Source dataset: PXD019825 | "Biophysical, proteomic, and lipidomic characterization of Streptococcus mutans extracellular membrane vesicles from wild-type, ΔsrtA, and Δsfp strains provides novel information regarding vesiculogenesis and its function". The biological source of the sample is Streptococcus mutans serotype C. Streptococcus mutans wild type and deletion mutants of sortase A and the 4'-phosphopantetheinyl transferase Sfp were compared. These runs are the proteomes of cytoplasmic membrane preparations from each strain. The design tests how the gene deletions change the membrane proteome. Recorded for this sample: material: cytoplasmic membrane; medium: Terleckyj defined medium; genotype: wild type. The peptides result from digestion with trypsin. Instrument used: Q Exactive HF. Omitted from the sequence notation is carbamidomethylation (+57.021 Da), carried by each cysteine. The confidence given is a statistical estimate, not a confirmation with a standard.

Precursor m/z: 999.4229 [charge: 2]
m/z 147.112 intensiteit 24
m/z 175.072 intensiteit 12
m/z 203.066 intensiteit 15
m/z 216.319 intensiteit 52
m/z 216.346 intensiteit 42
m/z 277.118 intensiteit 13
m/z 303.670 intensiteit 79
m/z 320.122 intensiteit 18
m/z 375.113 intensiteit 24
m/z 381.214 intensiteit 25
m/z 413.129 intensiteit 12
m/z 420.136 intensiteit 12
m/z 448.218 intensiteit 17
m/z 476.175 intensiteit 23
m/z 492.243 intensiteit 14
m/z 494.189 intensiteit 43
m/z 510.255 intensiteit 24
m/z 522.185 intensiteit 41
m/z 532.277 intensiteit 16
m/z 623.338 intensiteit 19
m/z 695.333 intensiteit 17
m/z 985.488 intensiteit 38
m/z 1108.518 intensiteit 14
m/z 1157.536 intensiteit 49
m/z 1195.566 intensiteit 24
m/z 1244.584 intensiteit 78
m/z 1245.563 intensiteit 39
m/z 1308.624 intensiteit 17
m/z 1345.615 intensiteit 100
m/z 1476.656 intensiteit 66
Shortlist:
1) DSDGFMTSGDYAQIESFK	secure, 99%
Theoretical neutral mass: 1996.8360 Da | Mass error: -2.4 ppm | Bonds covered: 11 of 17
Fragment ions:
  147.112 y1
  175.072 a2
  203.066 b2
  320.122 DGF internal
  375.113 b4
  381.214 y3
  492.243 y4-18
  494.189 a5
  510.255 y4
  522.185 b5
  623.338 y5
  985.488 y8
  1157.536 y10
  1244.584 y11
  1345.615 y12
  1476.656 y13